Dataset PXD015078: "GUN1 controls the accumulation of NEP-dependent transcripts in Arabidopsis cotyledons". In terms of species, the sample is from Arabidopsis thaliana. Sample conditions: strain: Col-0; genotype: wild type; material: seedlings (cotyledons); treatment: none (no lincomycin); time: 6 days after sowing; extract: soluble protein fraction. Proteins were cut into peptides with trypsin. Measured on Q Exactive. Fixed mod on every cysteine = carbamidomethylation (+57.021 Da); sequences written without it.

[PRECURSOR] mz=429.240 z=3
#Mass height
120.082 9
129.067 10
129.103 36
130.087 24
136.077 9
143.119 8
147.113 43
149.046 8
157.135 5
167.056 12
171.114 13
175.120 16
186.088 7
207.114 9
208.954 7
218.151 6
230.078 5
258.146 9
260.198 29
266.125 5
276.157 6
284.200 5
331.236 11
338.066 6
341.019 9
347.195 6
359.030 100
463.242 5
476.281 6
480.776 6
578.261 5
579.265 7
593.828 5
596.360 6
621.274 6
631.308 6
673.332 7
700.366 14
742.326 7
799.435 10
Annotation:
mz,ion
147.113,y1
129.103,y1-H2O
130.087,y1-NH3
331.236,y3
673.332,b6-NH3
596.360,y6
218.151,y2
480.776,y9 2+
266.125,internal AGH
463.242,b4
593.828,y11 2+
Possible identities:
1. VPEHQVAGHIAK (prob. 99%)
Elemental formula: C57H92N18O16 | Theoretical neutral mass: 1284.6939 Da | Intensity explained: 30% | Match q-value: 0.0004 | Residues whose order the peaks leave open: P2-E3, Q5-V6, A7-H9